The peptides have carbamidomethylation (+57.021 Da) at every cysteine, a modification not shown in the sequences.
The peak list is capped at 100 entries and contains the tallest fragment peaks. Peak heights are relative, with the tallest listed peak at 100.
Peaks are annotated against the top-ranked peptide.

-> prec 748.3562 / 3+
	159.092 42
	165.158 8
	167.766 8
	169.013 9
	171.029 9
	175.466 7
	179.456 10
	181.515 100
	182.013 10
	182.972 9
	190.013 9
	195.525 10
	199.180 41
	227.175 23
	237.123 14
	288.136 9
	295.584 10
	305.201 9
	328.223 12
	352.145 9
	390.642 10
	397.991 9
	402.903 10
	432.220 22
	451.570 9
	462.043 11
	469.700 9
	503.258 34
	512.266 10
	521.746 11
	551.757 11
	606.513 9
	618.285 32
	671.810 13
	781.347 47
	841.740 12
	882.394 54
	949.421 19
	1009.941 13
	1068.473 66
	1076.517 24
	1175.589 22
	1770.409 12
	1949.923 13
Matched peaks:
432.220 y4
503.258 y5 +A
618.285 y6 +D
781.347 y7 +Y
882.394 y8 +T
1068.473 y9 +W
227.175 b2 +LI
328.223 b3 +T
1076.517 b10
1175.589 b11 +V
949.421 y17-H2O++
199.180 a2
288.136 int(WT)
159.092 immonium W
Leading candidate: LITAGNFNMNVWTYDAGNNK
Certainty: highly likely, 90%
Mods: none
Molecular formula: C99H147N27O31S
Order not fixed by the main ion series: A4-N10, G17-K20

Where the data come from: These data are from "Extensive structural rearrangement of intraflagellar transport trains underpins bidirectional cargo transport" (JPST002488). The sample material stems from Chlamydomonas reinhardtii. The sample: strain: CC-4422 (dhc1b-3, mt+); genotype: dhc1b-3 temperature-sensitive dynein-2 heavy chain mutant; material: cilia; treatment: 34 °C for 10 hours, in situ DSSO cross-linking; medium: Tris-acetate-phosphate (TAP); extract: DSSO cross-linked peptides, size exclusion chromatography fraction; fraction: SEC C4. The protease used was trypsin. Spectra from Orbitrap Eclipse.